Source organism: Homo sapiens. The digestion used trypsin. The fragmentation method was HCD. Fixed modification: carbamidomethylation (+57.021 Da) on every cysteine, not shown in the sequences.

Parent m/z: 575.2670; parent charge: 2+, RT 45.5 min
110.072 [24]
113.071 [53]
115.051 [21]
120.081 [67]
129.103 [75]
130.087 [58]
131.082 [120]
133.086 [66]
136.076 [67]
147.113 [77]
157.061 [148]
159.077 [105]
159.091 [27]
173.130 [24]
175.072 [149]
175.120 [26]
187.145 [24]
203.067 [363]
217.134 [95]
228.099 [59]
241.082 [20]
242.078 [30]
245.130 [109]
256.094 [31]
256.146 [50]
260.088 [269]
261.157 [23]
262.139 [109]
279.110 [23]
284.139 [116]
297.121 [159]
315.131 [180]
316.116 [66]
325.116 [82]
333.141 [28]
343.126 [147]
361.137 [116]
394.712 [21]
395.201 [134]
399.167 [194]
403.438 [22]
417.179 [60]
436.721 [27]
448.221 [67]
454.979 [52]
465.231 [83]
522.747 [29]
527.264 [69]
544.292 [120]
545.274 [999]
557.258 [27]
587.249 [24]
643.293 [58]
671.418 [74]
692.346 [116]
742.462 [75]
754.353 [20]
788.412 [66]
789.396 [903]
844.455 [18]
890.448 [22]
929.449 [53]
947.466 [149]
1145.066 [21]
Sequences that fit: {"SDGTPFPWN[Deamidated]K": "very high"}
Modified residues: deamidation on N9; Precursor mass error: +4.9 ppm; From protein: Endoplasmic reticulum aminopeptidase 1 (ERAP1, Q9NZ08); Location: 42-51; Protein's organism: Homo sapiens; Observed mass: 1148.519 Da; Order not fixed by the main ion series: S1-D2
Peak assignments:
Imm-F	120.081
y(1)-H2O+	129.103
y(1)-NH3+	130.087
internal GT-CO	131.082
y(1)+	147.113
internal GT	159.077
Imm-W	159.091
a(2)+	175.072
b(2)+	203.067
internal PF-CO	217.134
b(3)-H2O+	242.078
internal PF	245.130
internal PW-CO	256.146
b(3)+	260.088
y(2)+	262.139
internal PW	284.139
a(4)+	333.141
b(4)-H2O+	343.126
b(4)+	361.137
y(6)++	395.201
internal PWN[Deamidated]	399.167
y(7)-H2O++	436.721
y(3)+	448.221
y(8)-H2O++	465.231
y(9)-H2O++	522.747
y(4)-H2O+	527.264
y(4)+	545.274
b(6)-H2O+	587.249
internal PFPWN[Deamidated]	643.293
y(5)+	692.346
y(6)+	789.396
y(7)+	890.448
y(8)-H2O+	929.449
y(8)+	947.466